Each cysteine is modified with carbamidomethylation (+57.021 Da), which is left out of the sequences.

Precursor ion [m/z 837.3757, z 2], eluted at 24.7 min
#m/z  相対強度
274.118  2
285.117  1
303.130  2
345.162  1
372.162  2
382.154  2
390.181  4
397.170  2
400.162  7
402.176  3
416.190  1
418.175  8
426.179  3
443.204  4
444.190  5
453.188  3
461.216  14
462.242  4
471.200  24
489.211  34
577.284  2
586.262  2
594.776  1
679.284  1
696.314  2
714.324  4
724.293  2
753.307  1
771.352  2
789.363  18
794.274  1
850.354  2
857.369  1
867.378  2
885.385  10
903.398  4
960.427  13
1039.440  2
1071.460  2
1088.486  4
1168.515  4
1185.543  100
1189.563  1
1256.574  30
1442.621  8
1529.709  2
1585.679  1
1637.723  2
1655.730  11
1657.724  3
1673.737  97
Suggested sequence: SGSWAPQGNPDDSIDK (near certain)
PTMs: none
Calculated monoisotopic mass: 1672.7329 Da
Backbone bonds with an ion: 8 of 15
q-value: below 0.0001
Organism: Flavobacterium johnsoniae
Neutral mass: 1672.737 Da
Explained peaks:
m/z 274.118: internal SW
m/z 390.181: a4
m/z 400.162: b4-H2O
m/z 402.176: internal GSWA
m/z 418.175: b4
m/z 443.204: y8-H2O++
m/z 461.216: a5
m/z 471.200: b5-H2O
m/z 489.211: b5
m/z 577.284: y5
m/z 586.262: b6
m/z 696.314: b7-H2O
m/z 714.324: b7
m/z 771.352: b8
m/z 789.363: y7
m/z 867.378: b9-H2O
m/z 885.385: b9
m/z 903.398: y8
m/z 960.427: y9
m/z 1071.460: y10-NH3
m/z 1088.486: y10
m/z 1168.515: y11-NH3
m/z 1185.543: y11
m/z 1256.574: y12
m/z 1529.709: y14
m/z 1673.737: p

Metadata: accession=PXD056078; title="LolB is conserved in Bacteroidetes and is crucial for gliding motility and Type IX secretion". In terms of species, the sample is from Flavobacterium johnsoniae. Protein cleavage by trypsin. What were the spectra measured on? timsTOF Pro.